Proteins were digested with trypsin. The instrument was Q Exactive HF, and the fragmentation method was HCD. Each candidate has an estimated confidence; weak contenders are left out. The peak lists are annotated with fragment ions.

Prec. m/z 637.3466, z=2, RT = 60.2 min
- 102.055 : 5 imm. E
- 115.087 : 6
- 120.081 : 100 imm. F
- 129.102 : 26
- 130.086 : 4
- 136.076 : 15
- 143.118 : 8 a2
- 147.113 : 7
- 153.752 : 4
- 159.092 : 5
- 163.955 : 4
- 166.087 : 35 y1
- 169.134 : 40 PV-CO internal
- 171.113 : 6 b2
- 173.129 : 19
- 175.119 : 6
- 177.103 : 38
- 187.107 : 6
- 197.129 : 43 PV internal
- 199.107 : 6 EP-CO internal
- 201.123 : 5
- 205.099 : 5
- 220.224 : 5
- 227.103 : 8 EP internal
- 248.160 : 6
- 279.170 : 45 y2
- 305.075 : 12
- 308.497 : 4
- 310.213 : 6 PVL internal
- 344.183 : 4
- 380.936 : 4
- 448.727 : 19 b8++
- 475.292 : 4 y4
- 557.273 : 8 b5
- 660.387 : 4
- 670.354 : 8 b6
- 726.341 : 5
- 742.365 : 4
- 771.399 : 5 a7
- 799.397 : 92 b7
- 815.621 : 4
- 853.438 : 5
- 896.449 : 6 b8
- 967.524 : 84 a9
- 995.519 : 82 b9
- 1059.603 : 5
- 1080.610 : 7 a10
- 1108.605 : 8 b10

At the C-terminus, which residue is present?
F = phenylalanine.

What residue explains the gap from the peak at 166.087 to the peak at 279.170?
The difference is 113.083, which corresponds to leucine or isoleucine (L/I), residue mass 113.084.

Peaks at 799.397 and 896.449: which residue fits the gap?
They sit 97.052 apart, and that matches proline (P) (residue mass 97.053).

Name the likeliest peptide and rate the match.
GIDRDLEPVLF (firm, 99%)

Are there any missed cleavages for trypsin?
The missed-cleavage count is 1, with no cut after R4.

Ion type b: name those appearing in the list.
b2, b5, b6, b7, b8, b9 and b10.

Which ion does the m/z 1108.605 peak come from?
What appears at m/z 1108.605 is b10, namely the first 10 residues (GIDRDLEPVL), charge 1+.

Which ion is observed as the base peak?
At m/z 120.081 the ion is imm. F, which denotes the immonium ion of phenylalanine.